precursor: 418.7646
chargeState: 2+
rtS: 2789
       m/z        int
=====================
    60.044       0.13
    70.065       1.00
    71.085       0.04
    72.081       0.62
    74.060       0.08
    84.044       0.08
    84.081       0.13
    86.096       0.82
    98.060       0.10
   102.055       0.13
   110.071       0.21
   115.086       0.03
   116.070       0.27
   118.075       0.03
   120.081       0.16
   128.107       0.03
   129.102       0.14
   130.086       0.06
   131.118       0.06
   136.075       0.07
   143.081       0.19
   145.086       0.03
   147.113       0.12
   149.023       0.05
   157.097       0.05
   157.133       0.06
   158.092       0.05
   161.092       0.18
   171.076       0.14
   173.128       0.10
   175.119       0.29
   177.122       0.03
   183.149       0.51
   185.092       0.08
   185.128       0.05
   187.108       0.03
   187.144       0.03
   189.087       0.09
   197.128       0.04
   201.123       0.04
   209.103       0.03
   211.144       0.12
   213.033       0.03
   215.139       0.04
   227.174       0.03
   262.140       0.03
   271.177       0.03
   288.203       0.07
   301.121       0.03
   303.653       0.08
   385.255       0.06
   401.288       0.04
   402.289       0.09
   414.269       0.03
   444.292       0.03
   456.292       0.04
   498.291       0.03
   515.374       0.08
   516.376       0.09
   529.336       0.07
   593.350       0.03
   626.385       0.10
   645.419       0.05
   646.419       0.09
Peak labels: nothing assigned
Possible sequences: not identified

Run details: Species in the dataset: Caenorhabditis elegans and Homo sapiens. The proteins had been digested by trypsin. Precursors were fragmented using HCD; instrument: Q Exactive HF.